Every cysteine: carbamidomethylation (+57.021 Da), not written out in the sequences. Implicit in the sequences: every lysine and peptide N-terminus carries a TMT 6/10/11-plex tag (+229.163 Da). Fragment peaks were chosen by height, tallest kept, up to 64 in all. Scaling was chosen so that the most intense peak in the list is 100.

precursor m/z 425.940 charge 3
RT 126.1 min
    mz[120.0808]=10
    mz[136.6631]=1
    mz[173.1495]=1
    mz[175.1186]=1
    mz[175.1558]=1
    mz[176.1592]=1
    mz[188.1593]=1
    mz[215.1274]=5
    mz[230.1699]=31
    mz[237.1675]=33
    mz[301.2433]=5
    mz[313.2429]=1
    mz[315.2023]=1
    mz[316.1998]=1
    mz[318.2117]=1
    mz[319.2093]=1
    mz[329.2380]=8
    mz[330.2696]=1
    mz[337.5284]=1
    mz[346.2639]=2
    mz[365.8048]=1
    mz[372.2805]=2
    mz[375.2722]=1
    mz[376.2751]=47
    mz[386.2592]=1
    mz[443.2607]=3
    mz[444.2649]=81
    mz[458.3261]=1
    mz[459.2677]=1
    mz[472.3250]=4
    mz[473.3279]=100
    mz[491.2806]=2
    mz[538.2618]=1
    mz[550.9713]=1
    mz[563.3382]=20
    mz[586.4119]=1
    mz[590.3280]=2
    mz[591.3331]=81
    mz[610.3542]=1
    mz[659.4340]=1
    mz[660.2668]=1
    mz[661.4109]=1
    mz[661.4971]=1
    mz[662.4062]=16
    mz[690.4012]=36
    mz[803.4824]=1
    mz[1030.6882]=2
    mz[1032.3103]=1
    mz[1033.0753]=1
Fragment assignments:
376.2751 y1 +K
473.3279 y2 +P
237.1675 y2++
586.4119 y3 +I
329.2380 b1 +V
444.2649 b2 +D
591.3331 b3 +F
690.4012 b4 +V
803.4824 b5 +I
301.2433 a1
563.3382 a3
662.4062 a4
120.0808 immonium F
230.1699 cleaved tag
Matches:
- VDFVIPK | confident
Formula: C56[13C]8H104N10[15N]2O14
Theoretical neutral mass: 1274.8004 Da
Matched intensity: 90%
Backbone bonds with an ion: 6 of 6
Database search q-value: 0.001
Taxon: Mus musculus
Order taken from the database: none

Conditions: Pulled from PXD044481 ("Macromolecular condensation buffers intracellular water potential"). Organism(s): Mus musculus. Sample details: material: primary lung fibroblasts; tmt channels: control, hypoosmotic, hyperosmotic, low temperature, high temperature (duplicates) mixed in one run. Proteolytic enzyme: trypsin. Mass spectrometer Q Exactive, fragmentation HCD.